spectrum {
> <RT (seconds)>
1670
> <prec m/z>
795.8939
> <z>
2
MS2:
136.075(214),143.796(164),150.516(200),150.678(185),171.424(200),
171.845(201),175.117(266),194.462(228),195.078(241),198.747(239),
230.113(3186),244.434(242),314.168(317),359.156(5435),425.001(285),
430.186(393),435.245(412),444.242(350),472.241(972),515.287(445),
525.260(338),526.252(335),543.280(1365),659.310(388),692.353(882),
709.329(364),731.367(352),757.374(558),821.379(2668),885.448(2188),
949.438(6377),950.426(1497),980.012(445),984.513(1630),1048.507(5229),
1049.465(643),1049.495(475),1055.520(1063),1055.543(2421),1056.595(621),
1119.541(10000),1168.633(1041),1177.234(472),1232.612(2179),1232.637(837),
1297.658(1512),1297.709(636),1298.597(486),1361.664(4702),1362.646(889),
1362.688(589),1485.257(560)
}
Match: TQEIAVQEQEIM(+15.99)R (99%)
Modifications: oxidation on M12
Theoretical neutral mass: 1589.7719 Da
Mass error: +0.8 ppm
Peak identities: 1119.541 (y(9)); 949.438 (y(7)); 359.156 (b(3)); 1048.507 (y(8)); 1361.664 (y(11)); 230.113 (b(2)); 821.379 (y(6)); 1055.543 (y(9)-CH4SO); 984.513 (y(8)-CH4SO); 543.280 (b(5)); 1168.633 (y(10)-CH4SO); 472.241 (b(4)); 692.353 (y(5)); 1232.637 (y(10)); 435.245 (y(3)); 444.242 (a(4)); 525.260 (b(5)-H2O); 526.252 (b(5)-NH3); 314.168 (internal-EIA); 175.117 (y(1))

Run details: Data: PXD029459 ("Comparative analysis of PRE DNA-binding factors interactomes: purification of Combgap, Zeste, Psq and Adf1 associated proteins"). Sample: Drosophila melanogaster. Proteins were cut into peptides with trypsin. Measured on Orbitrap Fusion Lumos.